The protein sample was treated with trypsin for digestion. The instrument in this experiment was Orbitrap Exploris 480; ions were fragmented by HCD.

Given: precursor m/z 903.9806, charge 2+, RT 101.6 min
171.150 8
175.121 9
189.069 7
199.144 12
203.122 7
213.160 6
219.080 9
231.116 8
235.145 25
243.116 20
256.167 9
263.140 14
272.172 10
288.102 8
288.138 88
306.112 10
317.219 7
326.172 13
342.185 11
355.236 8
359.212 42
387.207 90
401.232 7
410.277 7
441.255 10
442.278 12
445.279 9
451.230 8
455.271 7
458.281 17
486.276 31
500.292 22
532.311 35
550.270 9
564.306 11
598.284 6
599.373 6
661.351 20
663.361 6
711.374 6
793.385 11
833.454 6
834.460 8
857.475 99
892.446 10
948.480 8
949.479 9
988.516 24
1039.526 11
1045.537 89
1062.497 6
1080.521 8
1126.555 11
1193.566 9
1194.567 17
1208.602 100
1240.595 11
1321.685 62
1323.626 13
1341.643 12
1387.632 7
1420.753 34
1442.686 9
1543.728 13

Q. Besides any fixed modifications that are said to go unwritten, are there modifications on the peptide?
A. No, there is none to report.

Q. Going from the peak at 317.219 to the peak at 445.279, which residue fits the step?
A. Subtraction gives 128.060, which matches the residue mass of glutamine (Q) (128.059).

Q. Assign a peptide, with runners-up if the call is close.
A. VGMVVIYGMPVESQGIK - 0.99

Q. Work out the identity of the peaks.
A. {"171.15": "int VV-28", "189.07": "int GM", "199.14": "int VV", "203.12": "int MV-28", "213.16": "int VI", "231.12": "int MV", "288.14": "b_3", "317.22": "y_3", "326.17": "int PVE", "359.21": "a_4", "387.21": "b_4", "445.28": "y_4", "458.28": "a_5", "486.28": "b_5", "532.31": "y_5", "598.28": "int PVESQG", "661.35": "y_6", "857.48": "y_8", "988.52": "y_9", "1045.54": "y_10", "1208.60": "y_11", "1321.69": "y_12", "1420.75": "y_13"}
Probably co-isolated: AM(+15.99)SIM(+15.99)NSFVNDIFER (2+), giving y_1 175.12, b_2 219.08, b_3 306.11, y_3 451.23, y_6 793.39, y_8 1039.53, y_9 1126.56, y_10 1240.60, y_11 1387.63